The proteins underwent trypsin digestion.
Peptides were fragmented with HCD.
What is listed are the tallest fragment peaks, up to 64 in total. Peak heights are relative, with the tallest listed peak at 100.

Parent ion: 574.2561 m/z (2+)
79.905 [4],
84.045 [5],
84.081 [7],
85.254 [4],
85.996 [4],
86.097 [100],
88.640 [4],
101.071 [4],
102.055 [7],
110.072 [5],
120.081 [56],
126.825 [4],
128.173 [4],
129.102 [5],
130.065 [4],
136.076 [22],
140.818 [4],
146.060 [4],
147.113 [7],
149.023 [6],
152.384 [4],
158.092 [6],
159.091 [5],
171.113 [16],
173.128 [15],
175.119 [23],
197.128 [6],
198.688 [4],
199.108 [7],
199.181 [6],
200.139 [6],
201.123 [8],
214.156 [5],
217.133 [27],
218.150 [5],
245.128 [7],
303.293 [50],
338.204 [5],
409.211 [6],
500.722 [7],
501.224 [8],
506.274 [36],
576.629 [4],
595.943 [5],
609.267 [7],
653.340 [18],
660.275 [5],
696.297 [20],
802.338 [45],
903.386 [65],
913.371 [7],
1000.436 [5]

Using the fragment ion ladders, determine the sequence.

The precursor m/z of 574.2561 at charge 2+ translates to a neutral mass of 1146.498 Da.

y ions, from the C-terminus, starting at water plus a proton (19.018):
y1 175.119: +156.101 = R
y? 506.274: +331.155 = a gap that this step does not resolve
y? 653.340: +147.066 = F
y? 802.338: +148.998 = C(+45.99)
y? 903.386: +101.048 = T
y? 1000.436: +97.050 = P
Last y ion to MH+: 147.07 = F

That gives FPTC[+45.9877]F[331.155 Da]R; these steps do not settle the rest.

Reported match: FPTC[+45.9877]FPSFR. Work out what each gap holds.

331.155: PSF, 331.153 by calculation
The whole peptide comes to 1146.499 Da, against 1146.498 measured.

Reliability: 0.99
Peak assignments: 175.12 y1+, 506.27 y4+, 653.34 y5+, 802.34 y6+, 903.39 y7+, 1000.44 y8+, 500.72 y8++, 245.13 b2+, 158.09 y1-NH3+, 217.13 a2+, 171.11 internal-PT-CO, 199.11 internal-PT, 120.08 immonium F, 501.22 y8++ iso1